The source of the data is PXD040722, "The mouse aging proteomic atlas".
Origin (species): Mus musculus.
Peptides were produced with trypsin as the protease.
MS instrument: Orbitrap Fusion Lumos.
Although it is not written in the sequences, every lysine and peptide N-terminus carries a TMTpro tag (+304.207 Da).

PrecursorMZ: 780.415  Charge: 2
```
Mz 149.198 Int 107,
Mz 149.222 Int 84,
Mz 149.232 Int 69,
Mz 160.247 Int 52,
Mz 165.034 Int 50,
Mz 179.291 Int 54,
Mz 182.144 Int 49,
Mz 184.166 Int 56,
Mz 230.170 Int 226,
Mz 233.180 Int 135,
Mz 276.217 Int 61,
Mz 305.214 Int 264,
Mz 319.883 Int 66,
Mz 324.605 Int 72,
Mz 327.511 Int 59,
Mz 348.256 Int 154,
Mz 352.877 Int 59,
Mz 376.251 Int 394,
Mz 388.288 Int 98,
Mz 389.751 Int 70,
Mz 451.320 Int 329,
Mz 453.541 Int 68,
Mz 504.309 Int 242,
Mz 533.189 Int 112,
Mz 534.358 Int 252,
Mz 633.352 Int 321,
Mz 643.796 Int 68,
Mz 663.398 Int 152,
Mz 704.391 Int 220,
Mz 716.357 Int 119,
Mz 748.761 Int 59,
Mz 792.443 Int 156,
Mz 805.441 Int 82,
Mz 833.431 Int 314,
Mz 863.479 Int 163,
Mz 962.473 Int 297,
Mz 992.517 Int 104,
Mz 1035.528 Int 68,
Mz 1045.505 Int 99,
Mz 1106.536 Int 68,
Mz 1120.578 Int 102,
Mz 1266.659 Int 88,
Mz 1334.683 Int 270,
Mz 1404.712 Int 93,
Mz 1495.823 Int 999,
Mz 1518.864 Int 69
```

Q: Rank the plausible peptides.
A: AQEAEEM(+15.99)K
Conf.: 0.99
Other contenders: none

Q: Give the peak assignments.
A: cleaved tag at 305.21, a1 at 348.26, b1 at 376.25, y1 at 451.32, b2 at 504.31, y2-64 at 534.36, b3 at 633.35, y3-64 at 663.40, b4 at 704.39, y4-64 at 792.44, a5 at 805.44, b5 at 833.43, y5-64 at 863.48, b6 at 962.47, y6-64 at 992.52, b7-64 at 1045.51, y7-64 at 1120.58

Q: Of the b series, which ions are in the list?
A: b1, b2, b3, b4, b5 and b6.

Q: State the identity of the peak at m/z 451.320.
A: The ion y1 gives the peak at m/z 451.320; it corresponds to the last residue (K), charge 1+.

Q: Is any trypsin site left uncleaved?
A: No missed cleavages.